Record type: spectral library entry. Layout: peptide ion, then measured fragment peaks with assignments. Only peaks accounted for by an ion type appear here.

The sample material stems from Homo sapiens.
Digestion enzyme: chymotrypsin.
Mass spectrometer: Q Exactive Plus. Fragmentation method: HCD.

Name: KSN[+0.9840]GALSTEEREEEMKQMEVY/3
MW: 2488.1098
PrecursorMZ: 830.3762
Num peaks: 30
101.071 17 immonium Q
102.055 12 immonium E
104.053 18 immonium M
136.076 18 immonium Y
182.081 41 y_1
201.122 22 internal LS
216.133 14 b_2
229.118 28 internal EV
261.089 29 internal EM
281.148 33 y_2
331.159 20 b_3
389.148 16 internal QME
716.830 20 b_13^2
781.348 41 b_14^2
824.366 21 prec-H2O^3
824.703 48 prec-NH3^3
837.853 12 b_15-H2O^2
838.361 15 b_15-NH3^2
846.871 100 b_15^2
910.916 53 b_16^2
959.400 13 y_15^2
965.943 24 b_17-H2O^2
966.435 32 b_17-NH3^2
974.949 37 b_17^2
1015.951 14 y_16^2
1040.465 23 b_18^2
1104.991 24 b_19^2
1105.490 37 b_19^2 isotope
1137.495 16 y_19^2
1181.012 36 y_20^2
P(correct): 0.98

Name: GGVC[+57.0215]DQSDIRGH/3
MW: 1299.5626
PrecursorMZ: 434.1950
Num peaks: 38
101.071 15 immonium Q
110.072 28 immonium H
115.050 18 b_2
129.102 50 internal GV-CO
133.043 61 immonium C(cam)
156.077 28 y_1
157.097 8 internal GV
186.124 7 a_3
213.099 14 y_2
214.119 20 b_3
232.111 5 internal VC[+57.0215]-CO
241.645 66 y_4^2
244.093 15 internal DQ
248.070 9 internal C[+57.0215]D-CO
260.106 6 internal VC[+57.0215]
276.065 44 internal C[+57.0215]D
331.124 5 internal DQS
342.675 10 y_6^2
363.158 11 y_9^3
369.200 24 y_3
396.179 6 y_10^3
397.699 23 y_7-H2O^2
398.191 55 y_7-NH3^2
404.124 18 internal C[+57.0215]DQ
406.704 14 y_7^2
464.217 33 y_8^2
482.283 66 y_4
535.226 20 y_9-H2O^2
535.721 42 y_9-NH3^2
544.233 100 y_9^2
593.766 5 y_10^2
597.310 35 y_5
684.343 84 y_6
794.384 5 y_7-H2O
795.374 21 y_7-NH3
812.400 39 y_7
927.426 22 y_8
932.384 6 b_9
P(correct): 0.99

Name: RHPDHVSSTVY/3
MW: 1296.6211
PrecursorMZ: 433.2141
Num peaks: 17
110.071 29 immonium H
136.076 86 immonium Y
182.081 100 y_1
277.141 4 b_2-NH3
294.168 9 b_2
322.156 58 b_5^2
371.691 44 b_6^2
406.201 28 b_7-H2O^2
415.206 68 b_7^2
449.717 25 b_8-H2O^2
458.720 9 b_8^2
500.240 47 b_9-H2O^2
506.247 16 b_4
509.247 5 b_9^2
643.305 33 b_5
742.367 6 b_6
999.477 8 b_9-H2O
P(correct): 0.99

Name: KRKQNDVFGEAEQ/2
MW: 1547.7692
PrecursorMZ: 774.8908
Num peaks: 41
101.072 4 immonium Q
102.056 4 immonium E
120.081 6 immonium F
130.050 24 y_1-NH3
147.076 73 y_1
187.072 7 internal GE
201.087 12 internal EA
205.097 4 internal FG
258.108 51 y_2-H2O
268.177 4 b_2-NH3
276.119 14 y_2
285.204 4 b_2
329.145 6 y_3-H2O
334.141 5 internal FGE
347.156 13 y_3
387.150 9 internal GEAE
405.178 5 internal FGEA
413.300 5 b_3
508.787 8 b_8^2
533.218 7 y_5
537.295 6 b_9^2
593.307 5 b_10-NH3^2
601.818 43 b_10^2
628.335 5 b_11-H2O^2
628.825 8 b_11-NH3^2
637.336 56 b_11^2
655.401 4 b_5
680.284 11 y_6
692.854 9 b_12-H2O^2
693.347 14 b_12-NH3^2
701.857 100 b_12^2
765.887 22 prec-H2O^2
766.384 40 prec-NH3^2
770.426 34 b_6
869.496 24 b_7
988.568 7 a_8
1016.563 25 b_8
1073.588 8 b_9
1202.630 24 b_10
1273.664 17 b_11
1402.705 22 b_12
P(correct): 0.99